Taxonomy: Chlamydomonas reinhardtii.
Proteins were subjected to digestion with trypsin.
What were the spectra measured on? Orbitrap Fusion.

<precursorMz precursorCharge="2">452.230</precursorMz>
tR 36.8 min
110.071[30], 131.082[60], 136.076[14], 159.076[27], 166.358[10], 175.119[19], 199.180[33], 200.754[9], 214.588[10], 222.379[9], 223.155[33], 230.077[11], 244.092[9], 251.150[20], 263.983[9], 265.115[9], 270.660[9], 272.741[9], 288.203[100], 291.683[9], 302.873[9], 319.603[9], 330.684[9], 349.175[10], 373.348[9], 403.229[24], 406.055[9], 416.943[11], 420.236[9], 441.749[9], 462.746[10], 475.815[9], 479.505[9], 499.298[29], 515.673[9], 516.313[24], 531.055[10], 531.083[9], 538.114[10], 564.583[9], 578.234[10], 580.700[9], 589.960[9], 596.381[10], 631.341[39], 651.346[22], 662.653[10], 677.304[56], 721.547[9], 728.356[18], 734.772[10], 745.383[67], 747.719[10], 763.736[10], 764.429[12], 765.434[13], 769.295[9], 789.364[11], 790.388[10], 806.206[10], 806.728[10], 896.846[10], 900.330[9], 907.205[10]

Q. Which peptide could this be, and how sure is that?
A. SANDIDIR
Chance of being right: 0.99
Could also be: nothing close

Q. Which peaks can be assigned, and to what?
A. {"131.082": "a_2+", "159.076": "b_2+", "175.119": "y_1+", "288.203": "y_2+", "403.229": "y_3+", "516.313": "y_4+", "631.341": "y_5+", "728.356": "y_6-NH3+", "745.383": "y_6+"}

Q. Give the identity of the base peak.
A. m/z 288.203, ion y_2+, the last 2 residues (IR), charge 1+.

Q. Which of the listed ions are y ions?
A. y1, y2, y3, y4, y5 and y6.